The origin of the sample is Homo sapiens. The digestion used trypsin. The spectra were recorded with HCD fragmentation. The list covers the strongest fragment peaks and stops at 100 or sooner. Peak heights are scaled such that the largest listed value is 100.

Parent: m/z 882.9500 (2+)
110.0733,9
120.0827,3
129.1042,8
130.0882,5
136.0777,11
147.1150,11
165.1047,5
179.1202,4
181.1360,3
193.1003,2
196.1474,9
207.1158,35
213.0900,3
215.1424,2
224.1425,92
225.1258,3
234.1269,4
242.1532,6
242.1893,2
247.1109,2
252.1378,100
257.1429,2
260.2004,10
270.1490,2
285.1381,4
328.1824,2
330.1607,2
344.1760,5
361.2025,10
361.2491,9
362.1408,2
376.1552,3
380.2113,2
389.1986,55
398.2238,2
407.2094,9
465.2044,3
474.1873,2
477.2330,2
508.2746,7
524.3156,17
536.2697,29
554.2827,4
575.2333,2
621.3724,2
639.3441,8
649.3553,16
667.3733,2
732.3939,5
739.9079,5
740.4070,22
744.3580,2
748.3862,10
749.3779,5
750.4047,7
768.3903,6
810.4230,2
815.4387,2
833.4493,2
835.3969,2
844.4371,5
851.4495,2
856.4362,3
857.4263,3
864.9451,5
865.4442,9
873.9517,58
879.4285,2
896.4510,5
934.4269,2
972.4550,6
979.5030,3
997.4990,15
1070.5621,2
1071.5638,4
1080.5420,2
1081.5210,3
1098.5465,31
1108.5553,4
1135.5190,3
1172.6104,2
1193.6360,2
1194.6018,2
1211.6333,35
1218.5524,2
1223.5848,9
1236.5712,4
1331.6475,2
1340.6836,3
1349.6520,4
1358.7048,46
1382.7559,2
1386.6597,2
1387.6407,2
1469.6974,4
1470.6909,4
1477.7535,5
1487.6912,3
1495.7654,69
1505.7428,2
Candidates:
- (ac)-NLHFLTTQEDYTLK, 0.99
PTMs: acetylation on the N-terminus | Chemical formula: C80H121N19O26 | Theoretical neutral mass: 1763.8730 Da | Intensity explained: 67% | Cleavages seen: 12 of 13 | Protein match: Fibrinogen-like protein 1 (FGL1, Q08830) | Measured neutral mass: 1763.885 Da | Stretches of unproven order: N1-L2
Peak labels:
147.12 y1
260.20 y2
361.25 y3
524.32 y4
639.34 y5
768.39 y6
896.45 y7
997.50 y8
1098.55 y9
1211.63 y10
1358.70 y11
1495.77 y12
748.39 y12²⁺
270.15 b2
407.21 b3
554.28 b4
129.10 y1-H2O
130.09 y1-NH3
242.19 y2-H2O
879.43 y7-NH3
1080.54 y9-H2O
1081.52 y9-NH3
1194.60 y10-NH3
1340.68 y11-H2O
1477.75 y12-H2O
252.14 b2-H2O
389.20 b3-H2O
536.27 b4-H2O
649.36 b5-H2O
750.40 b6-H2O
851.45 b7-H2O
1108.56 b9-H2O
1223.58 b10-H2O
1386.66 b11-H2O
1387.64 b11-NH3
1487.69 b12-H2O
744.36 b12-H2O²⁺
242.15 a2
873.95 p-H2O²⁺
215.14 internal LT
257.14 internal HF-CO
285.14 internal HF
398.22 internal LHF
474.19 internal TQED
110.07 H immonium
120.08 F immonium
136.08 Y immonium